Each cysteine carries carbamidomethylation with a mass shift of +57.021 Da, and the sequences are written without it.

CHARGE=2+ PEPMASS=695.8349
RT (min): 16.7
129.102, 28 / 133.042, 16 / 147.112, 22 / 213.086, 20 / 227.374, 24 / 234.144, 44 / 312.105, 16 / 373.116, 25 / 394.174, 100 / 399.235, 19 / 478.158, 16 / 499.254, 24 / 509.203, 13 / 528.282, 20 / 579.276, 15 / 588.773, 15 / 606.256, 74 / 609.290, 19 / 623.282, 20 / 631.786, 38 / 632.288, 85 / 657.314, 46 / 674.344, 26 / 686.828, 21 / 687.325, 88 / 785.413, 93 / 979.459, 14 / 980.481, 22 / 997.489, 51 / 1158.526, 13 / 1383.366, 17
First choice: RIEEEKPDCSK, probability 99%
Chemical formula: C56H95N17O22S; Calculated mass: 1389.6558 Da; Mass error: -0.4 ppm; Bond coverage: 8 of 10; Protein match: Cysteine-rich motor neuron 1 protein (CRIM1, Q9NZV1); Position in protein: 166-176; Organism: Homo sapiens
Fragment annotation: 394.174 is y3, 785.413 is b6, 687.325 is p-NH3^2, 606.256 is y5, 997.489 is b8, 657.314 is b5, 234.144 is y2, 129.102 is y1-H2O, 373.116 is internal PDC, 499.254 is b8^2, 147.112 is y1, 980.481 is b8-NH3, 686.828 is p-H2O^2, 528.282 is b4, 213.086 is internal PD, 399.235 is b3, 133.042 is imm C(cam), 579.276 is b9^2, 509.203 is y4

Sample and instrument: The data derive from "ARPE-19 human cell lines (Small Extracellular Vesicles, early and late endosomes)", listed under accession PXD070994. The sample under study is from Homo sapiens. Proteins were subjected to digestion with trypsin. The measurements were made on Q Exactive HF.